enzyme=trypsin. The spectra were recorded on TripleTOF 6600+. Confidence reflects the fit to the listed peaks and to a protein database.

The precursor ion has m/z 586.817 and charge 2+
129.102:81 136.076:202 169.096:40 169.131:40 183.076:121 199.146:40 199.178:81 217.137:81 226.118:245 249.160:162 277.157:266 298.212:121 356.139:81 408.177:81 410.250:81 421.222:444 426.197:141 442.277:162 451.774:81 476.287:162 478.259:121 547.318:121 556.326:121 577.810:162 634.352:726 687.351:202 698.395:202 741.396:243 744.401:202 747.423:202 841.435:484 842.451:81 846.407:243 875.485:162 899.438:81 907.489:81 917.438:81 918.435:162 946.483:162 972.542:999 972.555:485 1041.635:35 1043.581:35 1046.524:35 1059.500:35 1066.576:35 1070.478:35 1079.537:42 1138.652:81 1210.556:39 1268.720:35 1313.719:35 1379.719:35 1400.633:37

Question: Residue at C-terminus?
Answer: Arginine, R.

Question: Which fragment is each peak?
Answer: 972.542 -> y9+ | 634.352 -> y6+ | 747.423 -> y7+ | 476.287 -> y4+ | 577.810 -> prec-H2O++ | 875.485 -> y8+ | 426.197 -> b4+ | 183.076 -> b2-H2O+ | 478.259 -> y9-NH3++ | 547.318 -> y5+ | 1043.581 -> y10+

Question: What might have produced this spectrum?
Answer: (ac)-SAPQISASLTR
ID confidence: confident
Competing matches: n/a

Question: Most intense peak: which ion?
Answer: m/z 972.542 is due to y9+, that is, the last 9 residues (PQISASLTR), charge 1+.

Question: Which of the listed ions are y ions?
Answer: y4, y5, y6, y7, y8, y9 and y10.

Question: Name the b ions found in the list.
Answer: b4.